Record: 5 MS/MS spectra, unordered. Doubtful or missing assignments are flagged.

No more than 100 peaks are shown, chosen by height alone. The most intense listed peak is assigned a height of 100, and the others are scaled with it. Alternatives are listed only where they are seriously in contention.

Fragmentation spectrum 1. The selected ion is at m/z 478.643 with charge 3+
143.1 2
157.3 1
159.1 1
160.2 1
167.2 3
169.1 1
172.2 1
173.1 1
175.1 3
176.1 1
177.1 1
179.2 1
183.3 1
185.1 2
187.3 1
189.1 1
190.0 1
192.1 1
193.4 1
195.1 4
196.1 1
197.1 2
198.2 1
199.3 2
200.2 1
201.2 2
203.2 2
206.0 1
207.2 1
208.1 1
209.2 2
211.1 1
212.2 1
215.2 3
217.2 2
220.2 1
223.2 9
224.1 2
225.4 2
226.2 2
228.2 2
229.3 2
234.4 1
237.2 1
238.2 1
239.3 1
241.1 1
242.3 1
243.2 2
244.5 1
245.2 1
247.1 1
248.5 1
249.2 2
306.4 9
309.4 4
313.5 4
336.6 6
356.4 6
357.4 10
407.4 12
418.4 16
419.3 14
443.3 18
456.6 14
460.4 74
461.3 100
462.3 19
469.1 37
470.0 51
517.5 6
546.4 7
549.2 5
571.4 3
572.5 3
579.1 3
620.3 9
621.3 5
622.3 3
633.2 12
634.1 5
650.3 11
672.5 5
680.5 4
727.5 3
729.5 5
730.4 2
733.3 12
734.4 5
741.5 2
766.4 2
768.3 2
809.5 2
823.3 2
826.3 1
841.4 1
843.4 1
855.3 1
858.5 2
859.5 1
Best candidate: unknown

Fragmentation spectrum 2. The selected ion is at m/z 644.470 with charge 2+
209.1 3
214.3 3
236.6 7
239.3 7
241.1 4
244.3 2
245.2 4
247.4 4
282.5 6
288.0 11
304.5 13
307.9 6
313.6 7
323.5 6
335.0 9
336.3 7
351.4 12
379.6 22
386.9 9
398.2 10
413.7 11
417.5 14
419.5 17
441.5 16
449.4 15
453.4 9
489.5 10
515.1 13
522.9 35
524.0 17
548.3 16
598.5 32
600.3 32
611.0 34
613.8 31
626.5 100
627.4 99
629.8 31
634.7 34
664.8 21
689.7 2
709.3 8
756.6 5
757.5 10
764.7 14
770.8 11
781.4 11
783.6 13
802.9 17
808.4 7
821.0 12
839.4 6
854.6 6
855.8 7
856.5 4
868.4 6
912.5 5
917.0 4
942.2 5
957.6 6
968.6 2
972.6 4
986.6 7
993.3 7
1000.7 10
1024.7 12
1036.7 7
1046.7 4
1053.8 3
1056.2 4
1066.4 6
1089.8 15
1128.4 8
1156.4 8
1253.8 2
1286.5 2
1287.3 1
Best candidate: unassigned

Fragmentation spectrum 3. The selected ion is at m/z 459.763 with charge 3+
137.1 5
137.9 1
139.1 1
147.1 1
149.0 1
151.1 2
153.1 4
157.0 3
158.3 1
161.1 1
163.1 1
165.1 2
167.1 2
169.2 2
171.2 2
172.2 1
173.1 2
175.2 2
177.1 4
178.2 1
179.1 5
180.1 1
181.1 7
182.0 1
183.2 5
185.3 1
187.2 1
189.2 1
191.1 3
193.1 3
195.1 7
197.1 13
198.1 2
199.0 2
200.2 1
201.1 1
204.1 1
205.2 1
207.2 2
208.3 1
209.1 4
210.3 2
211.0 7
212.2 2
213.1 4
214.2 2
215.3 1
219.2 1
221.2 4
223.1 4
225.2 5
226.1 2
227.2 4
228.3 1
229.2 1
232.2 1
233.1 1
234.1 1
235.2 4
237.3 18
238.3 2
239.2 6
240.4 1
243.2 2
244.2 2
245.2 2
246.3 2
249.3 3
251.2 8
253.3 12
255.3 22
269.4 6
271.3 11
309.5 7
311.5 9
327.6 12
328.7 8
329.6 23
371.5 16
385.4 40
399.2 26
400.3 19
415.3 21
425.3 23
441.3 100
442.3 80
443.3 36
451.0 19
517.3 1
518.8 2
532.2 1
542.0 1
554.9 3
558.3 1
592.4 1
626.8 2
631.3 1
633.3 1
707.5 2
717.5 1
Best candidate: no peptide assigned

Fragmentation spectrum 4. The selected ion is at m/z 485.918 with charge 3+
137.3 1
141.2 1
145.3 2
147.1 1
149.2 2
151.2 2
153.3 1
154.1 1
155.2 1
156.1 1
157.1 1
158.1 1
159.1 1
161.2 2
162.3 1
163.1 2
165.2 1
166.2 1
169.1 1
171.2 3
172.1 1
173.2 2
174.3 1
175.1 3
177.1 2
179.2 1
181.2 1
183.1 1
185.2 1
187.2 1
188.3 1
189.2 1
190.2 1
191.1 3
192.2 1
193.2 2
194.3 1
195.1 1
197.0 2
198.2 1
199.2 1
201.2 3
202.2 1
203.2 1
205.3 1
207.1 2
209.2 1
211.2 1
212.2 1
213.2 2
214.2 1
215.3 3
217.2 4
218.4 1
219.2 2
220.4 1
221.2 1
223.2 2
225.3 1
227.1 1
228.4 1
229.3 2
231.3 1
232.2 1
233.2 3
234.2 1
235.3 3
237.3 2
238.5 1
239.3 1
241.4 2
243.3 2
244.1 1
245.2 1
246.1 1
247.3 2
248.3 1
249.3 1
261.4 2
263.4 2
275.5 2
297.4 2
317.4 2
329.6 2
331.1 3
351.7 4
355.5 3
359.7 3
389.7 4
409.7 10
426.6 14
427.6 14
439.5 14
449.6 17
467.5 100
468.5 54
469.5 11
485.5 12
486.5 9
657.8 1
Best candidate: unidentified

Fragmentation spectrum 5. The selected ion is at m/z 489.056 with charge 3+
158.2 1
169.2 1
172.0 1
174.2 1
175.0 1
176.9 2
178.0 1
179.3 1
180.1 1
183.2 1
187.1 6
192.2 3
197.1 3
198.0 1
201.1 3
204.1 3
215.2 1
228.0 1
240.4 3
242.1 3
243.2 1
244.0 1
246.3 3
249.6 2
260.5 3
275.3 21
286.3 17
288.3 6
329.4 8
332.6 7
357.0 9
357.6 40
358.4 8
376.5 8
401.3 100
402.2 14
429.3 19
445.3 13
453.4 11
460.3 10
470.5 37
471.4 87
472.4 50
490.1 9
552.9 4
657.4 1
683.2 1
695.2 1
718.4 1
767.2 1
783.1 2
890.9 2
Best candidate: none found

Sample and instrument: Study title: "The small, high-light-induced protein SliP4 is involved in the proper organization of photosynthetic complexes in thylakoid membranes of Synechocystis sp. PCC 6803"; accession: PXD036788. Sample source (organism): Synechocystis sp. PCC 6803. Cleavage enzyme: trypsin. Which instrument? LTQ Orbitrap Velos. Fragment m/z values are accurate only to about 0.5.